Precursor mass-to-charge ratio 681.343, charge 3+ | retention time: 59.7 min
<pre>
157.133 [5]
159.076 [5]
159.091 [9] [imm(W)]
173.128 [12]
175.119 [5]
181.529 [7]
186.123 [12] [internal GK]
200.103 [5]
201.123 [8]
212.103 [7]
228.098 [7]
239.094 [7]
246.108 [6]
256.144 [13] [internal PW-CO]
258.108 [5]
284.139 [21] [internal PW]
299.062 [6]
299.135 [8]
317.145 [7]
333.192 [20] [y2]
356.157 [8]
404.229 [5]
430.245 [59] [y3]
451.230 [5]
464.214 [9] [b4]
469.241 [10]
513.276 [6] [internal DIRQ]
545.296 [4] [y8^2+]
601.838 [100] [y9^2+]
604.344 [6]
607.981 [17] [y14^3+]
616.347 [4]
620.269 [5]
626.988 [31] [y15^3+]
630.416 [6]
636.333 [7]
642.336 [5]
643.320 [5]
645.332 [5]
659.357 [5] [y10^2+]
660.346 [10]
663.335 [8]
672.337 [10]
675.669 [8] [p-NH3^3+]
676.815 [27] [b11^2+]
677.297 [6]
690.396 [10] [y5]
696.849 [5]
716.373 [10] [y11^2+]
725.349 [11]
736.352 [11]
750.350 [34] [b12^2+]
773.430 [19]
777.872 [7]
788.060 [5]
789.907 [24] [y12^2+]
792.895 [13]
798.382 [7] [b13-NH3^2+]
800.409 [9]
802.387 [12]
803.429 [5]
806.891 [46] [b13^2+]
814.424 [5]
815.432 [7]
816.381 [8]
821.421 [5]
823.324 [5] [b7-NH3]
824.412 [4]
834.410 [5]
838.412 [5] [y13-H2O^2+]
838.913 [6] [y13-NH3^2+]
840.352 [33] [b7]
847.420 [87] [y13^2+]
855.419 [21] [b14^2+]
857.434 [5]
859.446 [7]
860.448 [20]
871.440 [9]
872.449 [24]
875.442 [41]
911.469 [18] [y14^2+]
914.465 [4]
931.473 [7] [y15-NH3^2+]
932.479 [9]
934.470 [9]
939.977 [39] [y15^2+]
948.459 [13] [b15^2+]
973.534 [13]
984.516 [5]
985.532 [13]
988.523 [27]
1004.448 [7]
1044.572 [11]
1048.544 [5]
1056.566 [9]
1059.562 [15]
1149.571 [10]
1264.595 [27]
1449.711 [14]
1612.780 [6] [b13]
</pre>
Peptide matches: {"YGKDFNDIRQDFLPWK": "firm, 99%"}
Mods: none | Molecular formula: C96H136N24O26 | Calculated monoisotopic mass: 2041.0058 Da | Order not fixed by the main ion series: R9-D11

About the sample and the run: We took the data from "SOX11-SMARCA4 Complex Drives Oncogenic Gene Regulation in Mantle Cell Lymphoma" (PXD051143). Species of origin: Homo sapiens. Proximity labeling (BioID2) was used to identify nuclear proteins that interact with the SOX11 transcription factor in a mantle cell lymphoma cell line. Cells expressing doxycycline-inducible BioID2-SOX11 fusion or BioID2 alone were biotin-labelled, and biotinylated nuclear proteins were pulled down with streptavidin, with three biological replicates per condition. Recorded for this sample: strain: JVM2; material: nuclear protein extract; genotype: BioID2-SOX11 fusion; treatment: doxycycline 0.1 ug/mL and biotin 50 uM; time: 24 h; extract: streptavidin pull-down of biotinylated proteins. Proteins were cut into peptides with trypsin. The instrument in this experiment was Orbitrap Fusion Lumos; ions were fragmented by HCD.